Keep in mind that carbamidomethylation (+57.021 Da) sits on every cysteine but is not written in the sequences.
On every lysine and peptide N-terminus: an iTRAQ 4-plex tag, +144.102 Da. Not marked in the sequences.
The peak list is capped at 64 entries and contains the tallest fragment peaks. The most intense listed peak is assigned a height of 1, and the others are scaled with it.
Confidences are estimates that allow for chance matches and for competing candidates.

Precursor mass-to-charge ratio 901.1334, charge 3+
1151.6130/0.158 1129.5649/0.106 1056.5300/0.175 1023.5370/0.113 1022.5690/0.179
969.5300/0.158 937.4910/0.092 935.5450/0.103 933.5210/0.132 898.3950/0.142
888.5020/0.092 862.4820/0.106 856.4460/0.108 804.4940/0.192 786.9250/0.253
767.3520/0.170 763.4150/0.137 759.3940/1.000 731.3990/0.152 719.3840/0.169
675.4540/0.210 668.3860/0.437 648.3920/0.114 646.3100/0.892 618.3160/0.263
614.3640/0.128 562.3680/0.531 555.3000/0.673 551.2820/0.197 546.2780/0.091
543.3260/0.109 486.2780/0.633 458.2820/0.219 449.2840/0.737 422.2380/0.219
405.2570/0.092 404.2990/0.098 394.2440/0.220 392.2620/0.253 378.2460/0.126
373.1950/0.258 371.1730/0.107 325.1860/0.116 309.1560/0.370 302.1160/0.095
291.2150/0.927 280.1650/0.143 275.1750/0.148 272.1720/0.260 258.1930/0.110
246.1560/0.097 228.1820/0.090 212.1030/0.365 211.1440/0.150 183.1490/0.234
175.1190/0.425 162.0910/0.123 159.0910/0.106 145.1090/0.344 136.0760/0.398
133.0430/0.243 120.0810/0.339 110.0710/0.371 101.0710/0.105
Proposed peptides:
1. NNLCLPICPPNIESMEILGTK 99%
Modified residues: only the fixed ones; Theoretical neutral mass: 2700.3893 Da; Matched intensity: 60%; Order not fixed by the main ion series: N1-N2, P9-I12, S14-M15
Fragment ions: y1 = 291.2150, y2 = 392.2620, y3 = 449.2840, y4 = 562.3680, y5 = 675.4540, y6 = 804.4940, y8 = 1022.5690, y9 = 1151.6130, y13^2+ = 786.9250, b2 = 373.1950, b3 = 486.2780, b4 = 646.3100, b5 = 759.3940, b6 = 856.4460, b7 = 969.5300, b8 = 1129.5649, a3 = 458.2820, a4 = 618.3160, a5 = 731.3990, internal-LP-CO = 183.1490, internal-LP = 211.1440, internal-PN = 212.1030, internal-PPN = 309.1560, internal-PNI = 325.1860, internal-CLP = 371.1730, internal-PPNI = 422.2380, internal-PPNIE = 551.2820, C(cam) immonium = 133.0430, tag ion = 145.1090

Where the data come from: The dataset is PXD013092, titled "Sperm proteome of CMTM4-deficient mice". Sample origin: Mus musculus. Sample details: material: sperm; itraq mix: Cmtm4 knockout and wild type. Proteins were digested with trypsin. For these measurements the instrument was Q Exactive.